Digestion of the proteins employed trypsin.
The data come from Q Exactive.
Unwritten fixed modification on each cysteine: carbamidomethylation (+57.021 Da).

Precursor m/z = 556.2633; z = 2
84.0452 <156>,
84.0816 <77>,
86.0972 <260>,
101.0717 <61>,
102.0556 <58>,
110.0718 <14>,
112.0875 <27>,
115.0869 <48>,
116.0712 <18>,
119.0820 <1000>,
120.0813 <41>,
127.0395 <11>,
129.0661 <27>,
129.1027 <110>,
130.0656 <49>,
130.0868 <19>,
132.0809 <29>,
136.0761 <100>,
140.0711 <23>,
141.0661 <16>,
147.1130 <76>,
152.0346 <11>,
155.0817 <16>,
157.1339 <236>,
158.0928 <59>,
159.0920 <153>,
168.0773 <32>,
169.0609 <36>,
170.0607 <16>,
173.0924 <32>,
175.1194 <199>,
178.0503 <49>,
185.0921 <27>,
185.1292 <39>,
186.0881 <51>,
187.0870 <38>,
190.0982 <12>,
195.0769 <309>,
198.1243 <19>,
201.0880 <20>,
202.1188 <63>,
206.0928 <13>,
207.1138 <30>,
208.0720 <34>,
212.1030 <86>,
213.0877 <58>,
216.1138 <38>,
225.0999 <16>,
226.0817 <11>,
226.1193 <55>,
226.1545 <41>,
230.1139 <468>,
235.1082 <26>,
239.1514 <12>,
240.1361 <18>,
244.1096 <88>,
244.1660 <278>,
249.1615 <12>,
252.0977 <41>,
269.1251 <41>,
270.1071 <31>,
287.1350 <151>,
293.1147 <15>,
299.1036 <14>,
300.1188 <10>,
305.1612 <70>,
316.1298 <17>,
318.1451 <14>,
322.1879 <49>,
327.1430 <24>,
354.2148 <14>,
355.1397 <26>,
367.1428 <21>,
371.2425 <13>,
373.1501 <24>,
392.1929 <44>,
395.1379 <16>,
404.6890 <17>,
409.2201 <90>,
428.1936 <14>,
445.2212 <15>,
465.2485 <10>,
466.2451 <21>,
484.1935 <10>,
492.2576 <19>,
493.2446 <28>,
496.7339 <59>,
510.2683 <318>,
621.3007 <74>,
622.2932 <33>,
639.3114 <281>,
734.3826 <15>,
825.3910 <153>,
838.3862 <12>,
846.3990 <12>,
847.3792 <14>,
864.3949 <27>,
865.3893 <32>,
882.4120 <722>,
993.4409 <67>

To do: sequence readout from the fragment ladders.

Converting the precursor at m/z 556.2633 (2+) to neutral mass gives 1110.512 Da.

y ladder as read from the C-terminus, with water plus a proton (19.018) as the base:
y1 175.1194: +156.1016 = R
y2 322.1879: +147.0685 = F
y3 409.2201: +87.0322 = S
y4 510.2683: +101.0482 = T
y5 639.3114: +129.0431 = E
y6 825.3910: +186.0796 = W
y7 882.4120: +57.0210 = G
Taking the last y ion from MH+ leaves 229.11 = maybe Q + T; order not shown

In the b series, reading runs from the N-terminus and begins at a proton (1.007):
b2 230.1139: +229.1066 = maybe Q + T; order not shown
b3 287.1350: +57.0211 = G

Combined: <229.1066>GWETSFR. These steps give only the mass of each gap.

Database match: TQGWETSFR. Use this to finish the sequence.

229.1066 = TQ (calculated 229.106)
Whole peptide: calculated 1110.509 Da, measured 1110.512.

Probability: 99%
Fragment annotation: 84.0452: imm E-H2O, 101.0717: imm Q, 102.0556: imm E, 112.0875: imm R-NH3, 120.0813: imm F, 158.0928: y1-NH3, 159.0920: imm W, 175.1194: y1, 186.0881: int QG, 202.1188: a2, 207.1138: int SF-CO, 212.1030: b2-H2O, 213.0877: b2-NH3, 216.1138: int GW-CO, 230.1139: b2, 235.1082: int SF, 244.1096: int GW, 269.1251: b3-H2O, 270.1071: b3-NH3, 287.1350: b3, 305.1612: y2-NH3, 316.1298: int WE, 322.1879: y2, 355.1397: int GWE-H2O, 373.1501: int GWE, 392.1929: y3-NH3, 404.6890: y6-NH3^2, 409.2201: y3, 492.2576: y4-H2O, 493.2446: y4-NH3, 496.7339: y8-H2O^2, 510.2683: y4, 621.3007: y5-H2O, 639.3114: y5, 825.3910: y6, 864.3949: y7-H2O, 865.3893: y7-NH3, 882.4120: y7, 993.4409: y8-NH3